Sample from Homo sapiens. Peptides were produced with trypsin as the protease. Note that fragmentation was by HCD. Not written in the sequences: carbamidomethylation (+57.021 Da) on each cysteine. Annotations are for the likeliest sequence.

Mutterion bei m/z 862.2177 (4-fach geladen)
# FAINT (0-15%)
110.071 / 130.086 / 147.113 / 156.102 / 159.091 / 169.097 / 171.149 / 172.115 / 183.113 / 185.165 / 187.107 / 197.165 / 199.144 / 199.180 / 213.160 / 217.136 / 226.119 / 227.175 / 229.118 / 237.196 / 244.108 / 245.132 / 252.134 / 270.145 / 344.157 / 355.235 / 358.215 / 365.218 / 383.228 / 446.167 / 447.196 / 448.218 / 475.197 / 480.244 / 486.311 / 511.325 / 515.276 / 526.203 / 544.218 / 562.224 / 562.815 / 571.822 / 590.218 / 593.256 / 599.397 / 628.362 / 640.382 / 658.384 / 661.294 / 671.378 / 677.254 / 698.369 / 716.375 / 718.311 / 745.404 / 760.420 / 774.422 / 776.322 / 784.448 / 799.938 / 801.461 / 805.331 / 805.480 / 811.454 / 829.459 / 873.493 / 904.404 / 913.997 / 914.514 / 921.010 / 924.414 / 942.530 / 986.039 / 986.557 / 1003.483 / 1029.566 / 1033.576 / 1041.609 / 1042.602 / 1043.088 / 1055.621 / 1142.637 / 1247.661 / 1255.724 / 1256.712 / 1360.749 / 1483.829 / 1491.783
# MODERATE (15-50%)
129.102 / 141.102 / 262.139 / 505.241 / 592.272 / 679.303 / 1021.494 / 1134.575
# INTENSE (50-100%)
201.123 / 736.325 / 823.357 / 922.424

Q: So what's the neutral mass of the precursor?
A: 3444.842 Da, the result of (m/z minus 1.00728) times 4.

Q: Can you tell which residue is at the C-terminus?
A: It is lysine (K).

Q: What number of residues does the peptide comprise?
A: 32 residues long.

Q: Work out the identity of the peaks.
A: {"147.113": "y1", "262.139": "y2", "448.218": "y3", "505.241": "y4", "592.272": "y5", "679.303": "y6", "736.325": "y7", "823.357": "y8", "922.424": "y9", "1021.494": "y10", "1134.575": "y11", "1247.661": "y12", "1360.749": "y13", "1491.783": "y14", "229.118": "b2", "1033.576": "b9", "1483.829": "b13", "913.997": "b17²⁺", "129.102": "y1-H2O", "130.086": "y1-NH3", "661.294": "y6-H2O", "718.311": "y7-H2O", "1003.483": "y10-H2O", "480.244": "b5-H2O", "201.123": "a2", "141.102": "PA-CO internal", "169.097": "PA internal", "171.149": "VV-CO internal", "185.165": "IV-CO internal", "187.107": "VS internal", "199.144": "VV internal", "199.180": "LL-CO internal", "213.160": "IV internal", "217.136": "ML-CO internal", "227.175": "LL internal", "244.108": "GW internal", "245.132": "ML internal", "252.134": "PAT-H2O internal", "270.145": "PAT internal", "344.157": "GTNA internal", "358.215": "MLI internal", "383.228": "IPAT internal", "446.167": "SGWD internal", "486.311": "KMLI internal", "511.325": "PATLK internal", "110.071": "immonium H", "159.091": "immonium W"}

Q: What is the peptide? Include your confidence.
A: DIPATLKFFHSLLGTNAKMLIIVVSGSSGWDK
Posterior probability: 99%

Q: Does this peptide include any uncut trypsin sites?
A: 2 found, after K7 and K18.

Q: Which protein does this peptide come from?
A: Histamine N-methyltransferase (HNMT, P50135), residues 150 to 181.

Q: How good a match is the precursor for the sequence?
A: Compared with the calculated m/z (862.2193), the error amounts to -1.8 ppm.